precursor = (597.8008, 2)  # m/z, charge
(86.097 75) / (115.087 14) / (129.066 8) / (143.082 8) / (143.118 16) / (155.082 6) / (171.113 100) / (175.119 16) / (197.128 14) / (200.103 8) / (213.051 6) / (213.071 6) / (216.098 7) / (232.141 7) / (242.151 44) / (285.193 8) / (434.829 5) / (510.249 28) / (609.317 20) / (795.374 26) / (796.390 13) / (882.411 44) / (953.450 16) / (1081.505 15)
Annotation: 175.119 (y1), 232.141 (y2), 510.249 (y4), 609.317 (y5), 795.374 (y7), 882.411 (y8), 953.450 (y9), 1081.505 (y11), 171.113 (b2), 242.151 (b3), 143.118 (a2), 115.087 (internal AA-CO), 129.066 (internal GA), 143.082 (internal AA), 200.103 (internal GAA), 216.098 (internal ASG), 86.097 (immonium L/I)
Sequence: LGAASGEVFMGR [99%]
Mods: none | Molecular formula: C51H83N15O16S | Precursor error: +0.6 ppm | Intensity explained: 89% | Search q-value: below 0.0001 | Precursor neutral mass: 1193.587 Da | Stretches of unproven order: G6-E7, F9-M10

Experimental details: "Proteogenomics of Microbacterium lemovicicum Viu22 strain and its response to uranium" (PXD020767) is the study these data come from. This sample is of Microbacterium sp. LEw-1055 origin. The sample: strain: Viu22. enzyme=trypsin. Data were collected on Q Exactive HF.